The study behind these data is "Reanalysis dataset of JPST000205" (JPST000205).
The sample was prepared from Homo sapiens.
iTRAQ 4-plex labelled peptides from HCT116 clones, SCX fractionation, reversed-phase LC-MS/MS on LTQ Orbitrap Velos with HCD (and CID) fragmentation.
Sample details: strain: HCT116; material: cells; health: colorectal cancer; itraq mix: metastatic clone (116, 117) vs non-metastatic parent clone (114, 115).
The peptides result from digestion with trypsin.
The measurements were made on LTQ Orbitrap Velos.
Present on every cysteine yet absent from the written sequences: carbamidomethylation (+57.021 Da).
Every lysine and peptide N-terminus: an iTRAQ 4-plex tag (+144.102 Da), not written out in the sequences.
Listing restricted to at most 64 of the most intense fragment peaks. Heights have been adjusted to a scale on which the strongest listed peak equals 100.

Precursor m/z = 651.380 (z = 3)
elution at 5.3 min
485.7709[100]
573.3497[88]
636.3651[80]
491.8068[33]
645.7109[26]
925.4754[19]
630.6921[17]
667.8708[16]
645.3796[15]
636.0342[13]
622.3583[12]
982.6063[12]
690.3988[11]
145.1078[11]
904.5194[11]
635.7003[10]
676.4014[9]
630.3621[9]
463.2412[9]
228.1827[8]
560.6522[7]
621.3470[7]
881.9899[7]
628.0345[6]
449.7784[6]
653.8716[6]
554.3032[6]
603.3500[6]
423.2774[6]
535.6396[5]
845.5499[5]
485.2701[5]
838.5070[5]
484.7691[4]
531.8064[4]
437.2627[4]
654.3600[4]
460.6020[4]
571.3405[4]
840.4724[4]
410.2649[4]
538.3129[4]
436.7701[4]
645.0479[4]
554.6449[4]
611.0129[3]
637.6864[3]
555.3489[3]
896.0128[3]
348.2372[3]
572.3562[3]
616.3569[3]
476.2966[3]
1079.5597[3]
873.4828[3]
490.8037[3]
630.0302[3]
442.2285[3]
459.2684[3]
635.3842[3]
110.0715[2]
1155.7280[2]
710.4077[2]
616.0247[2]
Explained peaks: 348.2372 = y(2) +GK | 485.7709 = y(8)²⁺ | 982.6063 = b(8) | 491.8068 = b(8)²⁺ | 645.3796 = b(11)²⁺ +LGH | 710.4077 = b(5)-NH3 | 636.3651 = b(11)-H2O²⁺ | 645.7109 = parent-NH3³⁺ | 110.0715 = imm. H
Best candidate: RVNVNVGVLGHIDSGK
Conf.: tentative, 50%